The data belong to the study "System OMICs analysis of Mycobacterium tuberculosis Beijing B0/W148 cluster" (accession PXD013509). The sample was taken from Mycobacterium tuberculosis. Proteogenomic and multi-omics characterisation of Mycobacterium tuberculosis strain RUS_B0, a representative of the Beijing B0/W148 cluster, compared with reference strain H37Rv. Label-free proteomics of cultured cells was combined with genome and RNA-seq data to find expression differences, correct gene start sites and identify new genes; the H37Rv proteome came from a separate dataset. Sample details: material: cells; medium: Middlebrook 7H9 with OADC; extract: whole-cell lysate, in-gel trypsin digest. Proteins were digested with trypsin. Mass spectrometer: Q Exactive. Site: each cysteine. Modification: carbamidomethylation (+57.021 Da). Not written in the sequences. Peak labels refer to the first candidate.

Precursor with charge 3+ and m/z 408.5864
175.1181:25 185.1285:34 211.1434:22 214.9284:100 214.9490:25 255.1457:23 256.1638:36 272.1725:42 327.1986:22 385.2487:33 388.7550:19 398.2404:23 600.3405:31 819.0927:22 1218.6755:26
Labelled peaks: 175.1181: y1 +R, 272.1725: y2 +P, 385.2487: y3 +L, 600.3405: y5 +SQ, 256.1638: b3 +AAL, 327.1986: b4 +A, 398.2404: b5 +A, 255.1457: y2-NH3, 185.1285: int AL, 211.1434: int LP
Proposed sequence: AALAALLSQLPR 0.99
PTMs: none
Chemical formula: C55H98N16O15
Monoisotopic mass: 1222.7398 Da
Bonds covered: 7 of 11
Species: Mycobacterium tuberculosis
Measured neutral mass: 1222.737 Da